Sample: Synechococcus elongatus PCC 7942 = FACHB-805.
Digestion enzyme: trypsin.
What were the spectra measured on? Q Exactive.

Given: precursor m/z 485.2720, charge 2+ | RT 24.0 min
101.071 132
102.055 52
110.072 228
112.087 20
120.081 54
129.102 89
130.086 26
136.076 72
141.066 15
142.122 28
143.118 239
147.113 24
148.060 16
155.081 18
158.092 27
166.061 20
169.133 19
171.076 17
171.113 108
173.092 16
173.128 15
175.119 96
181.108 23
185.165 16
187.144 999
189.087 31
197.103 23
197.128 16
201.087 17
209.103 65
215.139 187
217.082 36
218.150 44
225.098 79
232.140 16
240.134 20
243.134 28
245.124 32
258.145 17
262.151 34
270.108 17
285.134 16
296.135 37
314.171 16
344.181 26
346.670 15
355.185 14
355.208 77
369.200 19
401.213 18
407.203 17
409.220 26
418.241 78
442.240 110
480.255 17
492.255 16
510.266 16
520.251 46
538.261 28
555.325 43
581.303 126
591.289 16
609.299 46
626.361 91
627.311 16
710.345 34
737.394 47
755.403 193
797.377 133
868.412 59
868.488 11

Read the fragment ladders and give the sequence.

The precursor appears at m/z 485.2720 with charge 2+; its neutral mass is 968.529 Da.

y-ion ladder, read starting at the C-terminus, from H2O plus a proton (19.018):
y1 147.113: +128.095 = K
y2 218.150: +71.037 = A
y3 355.208: +137.058 = H
y4 442.240: +87.032 = S
y5 555.325: +113.085 = L/I
y6 626.361: +71.036 = A
y7 755.403: +129.042 = E
y8 868.488: +113.085 = L/I
Last y -> MH+ (whole peptide): 101.05 = T

For the b series, read from the N-terminus and start from a proton (1.007):
b2 215.139: +214.132 = possibly L/I + T
b3 344.181: +129.042 = E

It matches TLEAISHAK, which is 968.529 Da by calculation. The masses do not tell L from I, so that choice is not read from the ladders.

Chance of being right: 99%
Annotated peaks:
mz,ion
147.113,y1
218.150,y2
355.208,y3
442.240,y4
555.325,y5
626.361,y6
755.403,y7
868.488,y8
215.139,b2
344.181,b3
129.102,y1-H2O
130.086,y1-NH3
737.394,y7-H2O
369.200,y7-H2O++
197.128,b2-H2O
187.144,a2
173.092,int(EA-CO)
181.108,int(HA-CO)
197.103,int(SH-CO)
201.087,int(EA)
209.103,int(HA)
225.098,int(SH)
243.134,int(LE)
296.135,int(SHA)
314.171,int(LEA)
409.220,int(AISH)
102.055,Imm-E
110.072,Imm-H